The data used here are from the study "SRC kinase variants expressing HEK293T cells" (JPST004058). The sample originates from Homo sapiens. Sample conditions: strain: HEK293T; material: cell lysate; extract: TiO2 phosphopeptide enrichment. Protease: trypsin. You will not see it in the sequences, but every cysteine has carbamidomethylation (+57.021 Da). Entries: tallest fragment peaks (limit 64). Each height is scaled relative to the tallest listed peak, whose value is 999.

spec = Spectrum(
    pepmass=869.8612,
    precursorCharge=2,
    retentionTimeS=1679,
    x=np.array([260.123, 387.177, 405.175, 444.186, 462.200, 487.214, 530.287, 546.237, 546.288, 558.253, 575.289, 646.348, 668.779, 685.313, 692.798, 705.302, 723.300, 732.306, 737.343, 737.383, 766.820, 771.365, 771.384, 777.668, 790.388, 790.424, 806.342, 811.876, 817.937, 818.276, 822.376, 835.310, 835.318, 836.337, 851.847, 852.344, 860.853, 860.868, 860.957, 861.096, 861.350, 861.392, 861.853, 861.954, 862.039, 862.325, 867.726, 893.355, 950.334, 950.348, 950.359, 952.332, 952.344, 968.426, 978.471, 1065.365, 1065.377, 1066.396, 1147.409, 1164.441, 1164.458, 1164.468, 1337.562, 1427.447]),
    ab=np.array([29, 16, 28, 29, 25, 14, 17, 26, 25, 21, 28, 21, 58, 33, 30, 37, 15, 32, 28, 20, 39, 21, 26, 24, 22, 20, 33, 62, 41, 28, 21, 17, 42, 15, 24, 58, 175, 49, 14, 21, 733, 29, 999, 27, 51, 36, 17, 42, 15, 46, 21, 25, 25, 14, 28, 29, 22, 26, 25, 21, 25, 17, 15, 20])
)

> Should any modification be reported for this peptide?
Yes, the peptide is modified: phosphorylation on Y11.

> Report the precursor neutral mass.
1737.708 Da, from (m/z − 1.00728) × 2.

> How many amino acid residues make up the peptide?
It has 13 residues.

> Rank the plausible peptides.
1. QFEGLVDDCEY[Phospho]KR	high

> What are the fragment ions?
mz,ion
405.175,b3
444.186,b4-H2O
462.200,b4
546.237,y3
558.253,b5-NH3
575.289,b5
723.300,y11-H2O++
732.306,y11++
771.365,b7-H2O
818.276,y5-NH3
835.318,y5
860.853,p-H2O++
861.350,p-NH3++
861.853,p-NH3++ iso1
950.348,y6
1065.365,y7
1147.409,y8-NH3
1164.441,y8

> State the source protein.
Disks large-associated protein 5 (DLGAP5, Q15398), residues 484 to 496.

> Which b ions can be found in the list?
b3, b4 and b5.

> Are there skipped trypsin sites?
1 missed, following K12.